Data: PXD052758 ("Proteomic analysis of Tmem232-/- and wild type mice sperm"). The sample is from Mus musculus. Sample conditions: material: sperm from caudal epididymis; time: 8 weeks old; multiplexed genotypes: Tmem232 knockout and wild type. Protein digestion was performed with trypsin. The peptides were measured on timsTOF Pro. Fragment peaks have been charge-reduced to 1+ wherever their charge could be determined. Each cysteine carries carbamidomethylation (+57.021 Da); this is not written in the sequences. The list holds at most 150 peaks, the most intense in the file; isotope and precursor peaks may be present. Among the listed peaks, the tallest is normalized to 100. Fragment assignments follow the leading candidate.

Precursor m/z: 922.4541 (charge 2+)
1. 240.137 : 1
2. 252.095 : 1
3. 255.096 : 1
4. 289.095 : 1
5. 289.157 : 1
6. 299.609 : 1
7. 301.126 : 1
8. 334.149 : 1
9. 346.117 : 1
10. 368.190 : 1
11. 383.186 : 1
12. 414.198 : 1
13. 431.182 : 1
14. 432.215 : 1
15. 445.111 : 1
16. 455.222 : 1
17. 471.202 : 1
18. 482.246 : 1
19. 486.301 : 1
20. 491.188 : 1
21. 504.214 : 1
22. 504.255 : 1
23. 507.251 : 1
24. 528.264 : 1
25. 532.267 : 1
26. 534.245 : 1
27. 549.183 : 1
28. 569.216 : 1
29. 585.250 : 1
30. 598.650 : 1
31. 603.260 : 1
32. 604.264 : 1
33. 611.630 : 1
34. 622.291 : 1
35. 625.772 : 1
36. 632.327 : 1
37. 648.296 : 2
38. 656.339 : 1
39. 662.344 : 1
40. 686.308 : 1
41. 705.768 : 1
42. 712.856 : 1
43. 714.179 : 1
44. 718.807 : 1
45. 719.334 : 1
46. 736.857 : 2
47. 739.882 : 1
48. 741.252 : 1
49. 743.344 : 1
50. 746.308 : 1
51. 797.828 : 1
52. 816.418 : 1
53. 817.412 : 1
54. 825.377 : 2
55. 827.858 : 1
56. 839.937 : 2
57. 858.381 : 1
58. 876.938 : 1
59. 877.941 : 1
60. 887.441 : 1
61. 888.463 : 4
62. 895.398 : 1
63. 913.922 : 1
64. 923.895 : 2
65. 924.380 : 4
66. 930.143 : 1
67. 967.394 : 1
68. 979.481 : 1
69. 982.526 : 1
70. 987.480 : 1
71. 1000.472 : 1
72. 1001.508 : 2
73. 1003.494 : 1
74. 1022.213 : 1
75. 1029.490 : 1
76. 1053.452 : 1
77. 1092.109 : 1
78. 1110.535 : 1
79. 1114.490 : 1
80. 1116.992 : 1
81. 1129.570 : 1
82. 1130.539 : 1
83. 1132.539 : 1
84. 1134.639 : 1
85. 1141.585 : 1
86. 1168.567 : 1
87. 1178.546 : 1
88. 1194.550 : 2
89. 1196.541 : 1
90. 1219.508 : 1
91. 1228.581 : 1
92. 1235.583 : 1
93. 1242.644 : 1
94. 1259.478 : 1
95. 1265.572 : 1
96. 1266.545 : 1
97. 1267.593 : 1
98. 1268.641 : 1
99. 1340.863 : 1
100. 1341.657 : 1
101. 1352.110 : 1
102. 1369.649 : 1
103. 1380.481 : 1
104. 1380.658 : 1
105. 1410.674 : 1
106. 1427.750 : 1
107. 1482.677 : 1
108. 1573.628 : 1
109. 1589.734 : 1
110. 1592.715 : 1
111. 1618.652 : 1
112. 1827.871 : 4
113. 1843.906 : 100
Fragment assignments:
ion	m/z
precursor	1843.91
y9	1001.51
y8	887.44
y10	1129.57
b5-NH3	585.25
y3	432.22
b10	1141.59
y7	816.42
y13	1427.75
y13-NH3	1410.67
b4-NH3	471.20
y6-NH3	686.31
y11	1242.64
b2-NH3	240.14
b12	1341.66
Match: KQCANLQNAIAEAEQR 60%
Precursor neutral mass: 1842.894 Da